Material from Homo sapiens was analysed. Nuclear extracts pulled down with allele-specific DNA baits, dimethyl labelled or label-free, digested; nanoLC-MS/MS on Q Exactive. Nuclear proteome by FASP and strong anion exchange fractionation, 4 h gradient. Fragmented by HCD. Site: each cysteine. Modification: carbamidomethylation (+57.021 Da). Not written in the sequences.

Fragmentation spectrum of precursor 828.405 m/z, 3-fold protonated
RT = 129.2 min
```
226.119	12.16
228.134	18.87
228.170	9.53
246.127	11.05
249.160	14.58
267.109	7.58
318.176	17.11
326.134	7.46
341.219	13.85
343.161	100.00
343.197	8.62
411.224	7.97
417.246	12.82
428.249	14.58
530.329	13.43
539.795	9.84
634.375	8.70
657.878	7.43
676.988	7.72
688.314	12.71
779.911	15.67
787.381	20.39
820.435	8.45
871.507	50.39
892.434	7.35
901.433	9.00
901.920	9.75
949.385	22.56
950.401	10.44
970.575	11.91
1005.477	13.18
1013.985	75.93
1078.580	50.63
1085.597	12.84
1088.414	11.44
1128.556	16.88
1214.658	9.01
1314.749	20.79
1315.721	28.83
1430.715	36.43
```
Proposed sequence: LNDIPQSTEQYDPFAEHRPPK with an M+1 precursor
Conf.: 0.90
Other candidates: nothing close
Modified residues: none
Elemental formula: C110H164N30O36
Explained intensity: 46%
Source protein: Splicing factor 3B subunit 1 (SF3B1, O75533)
Protein positions: 91-111
Species: Homo sapiens
Neutral mass: 2482.193 Da (M+1 peak)
Matched peaks:
341.22	y3
249.16	y4^2
634.38	y5
1078.58	y9
539.80	y9^2
901.43	y15^2
1013.99	y17^2
228.13	b2
343.16	b3
892.43	y15-H2O^2
1005.48	y17-NH3^2
326.13	b3-NH3
226.12	internal-PQ
267.11	internal-EH